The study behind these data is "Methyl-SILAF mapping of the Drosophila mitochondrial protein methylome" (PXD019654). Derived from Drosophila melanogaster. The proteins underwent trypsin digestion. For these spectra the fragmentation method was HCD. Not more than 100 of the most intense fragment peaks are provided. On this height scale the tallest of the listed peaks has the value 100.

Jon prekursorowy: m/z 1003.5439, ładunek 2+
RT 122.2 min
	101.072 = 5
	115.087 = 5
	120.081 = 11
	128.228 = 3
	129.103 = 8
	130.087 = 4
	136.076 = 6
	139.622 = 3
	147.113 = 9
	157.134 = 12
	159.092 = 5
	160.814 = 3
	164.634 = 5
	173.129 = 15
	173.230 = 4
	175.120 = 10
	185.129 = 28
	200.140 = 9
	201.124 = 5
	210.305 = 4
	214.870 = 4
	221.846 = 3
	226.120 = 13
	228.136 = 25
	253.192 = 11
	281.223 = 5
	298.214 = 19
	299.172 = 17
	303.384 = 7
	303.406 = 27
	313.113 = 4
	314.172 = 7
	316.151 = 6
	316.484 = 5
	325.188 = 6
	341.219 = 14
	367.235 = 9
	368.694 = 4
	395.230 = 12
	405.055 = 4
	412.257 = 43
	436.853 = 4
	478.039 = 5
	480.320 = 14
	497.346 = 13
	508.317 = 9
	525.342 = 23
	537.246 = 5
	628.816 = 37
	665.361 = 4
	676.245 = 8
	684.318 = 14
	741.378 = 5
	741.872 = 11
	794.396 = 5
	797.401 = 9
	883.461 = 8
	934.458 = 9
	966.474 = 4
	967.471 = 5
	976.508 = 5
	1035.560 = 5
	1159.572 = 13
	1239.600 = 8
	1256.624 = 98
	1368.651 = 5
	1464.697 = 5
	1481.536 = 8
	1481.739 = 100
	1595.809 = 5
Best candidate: ALLNLPQPPQHLFTTC[Carbamidomethyl]R, 99%
Elemental formula: C90H144N26O24S; Mass error: +8.2 ppm; Explained intensity: 65%; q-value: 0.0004; Protein match: LD36273p (sni, Q9W3H4); Protein positions: 20-36; Organism: Drosophila melanogaster; Precursor neutral mass: 2005.073 Da; Order taken from the database: A1-L2, P6-Q7, P9-Q10, T14-C16
Peak annotations:
1481.739: y12
1256.624: y10
412.257: b4
628.816: y10^2+
185.129: b2
228.136: int. LN
525.342: b5
298.214: b3
684.318: y5
341.219: int. LLN
497.346: a5
226.120: int. PQ
1159.572: y9
157.134: a2
395.230: b4-17
120.081: imm(F)
175.120: y1
934.458: y7
200.140: int. LN-28
508.317: b5-17
797.401: y6
1239.600: y10-17
325.188: int. NLP
101.072: imm(Q)
537.246: y4
741.378: y12^2+